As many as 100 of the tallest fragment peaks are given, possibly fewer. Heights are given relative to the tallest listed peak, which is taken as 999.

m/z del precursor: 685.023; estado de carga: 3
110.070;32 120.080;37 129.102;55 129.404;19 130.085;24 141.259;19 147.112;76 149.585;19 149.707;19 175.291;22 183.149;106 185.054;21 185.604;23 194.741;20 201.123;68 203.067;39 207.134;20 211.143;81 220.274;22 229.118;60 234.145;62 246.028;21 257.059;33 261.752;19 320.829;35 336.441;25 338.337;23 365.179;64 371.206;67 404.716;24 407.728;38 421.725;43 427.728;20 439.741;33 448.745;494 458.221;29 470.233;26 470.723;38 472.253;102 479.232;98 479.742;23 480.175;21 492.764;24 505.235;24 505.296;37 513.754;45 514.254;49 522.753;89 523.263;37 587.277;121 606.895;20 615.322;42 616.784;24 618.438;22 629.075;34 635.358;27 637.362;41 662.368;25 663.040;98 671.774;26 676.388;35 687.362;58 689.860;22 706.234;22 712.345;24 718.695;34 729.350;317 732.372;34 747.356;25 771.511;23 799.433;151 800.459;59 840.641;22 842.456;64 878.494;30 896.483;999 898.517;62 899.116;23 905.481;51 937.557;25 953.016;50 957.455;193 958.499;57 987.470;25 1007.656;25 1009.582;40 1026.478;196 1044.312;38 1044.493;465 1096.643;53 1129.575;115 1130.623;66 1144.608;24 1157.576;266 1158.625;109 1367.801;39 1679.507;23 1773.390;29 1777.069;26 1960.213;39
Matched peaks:
mz,ion
147.112,y1
234.145,y2
371.206,y3
472.253,y4
587.277,y5
799.433,y7
896.483,y8
448.745,y8++
1009.582,y9
505.296,y9++
229.118,b2
514.254,b4
729.350,b6
365.179,b6++
421.725,b7++
957.455,b8
479.232,b8++
1044.493,b9
522.753,b9++
1157.576,b10
129.102,y1-H2O
130.085,y1-NH3
439.741,y8-H2O++
470.233,b8-H2O++
470.723,b8-NH3++
1026.478,b9-H2O
513.754,b9-H2O++
201.123,a2
183.149,internal-LP-CO
185.054,internal-DS-H2O
203.067,internal-DS
211.143,internal-LP
458.221,internal-ETNL
110.070,immonium H
Potential peptides:
#1 N[Deamidated]LRETNLDSLPLVDTHSK (98%)
Calculated mass: 2052.0487 Da | Share of listed intensity explained: 67% | From protein: Vimentin (VIM, P08670) | Position in protein: 422-439 | Residues the ladder does not order: N1-L2, R3-E4, T5-N6, L12-V13

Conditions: The specimen is from Homo sapiens. The experiment used HCD for fragmentation.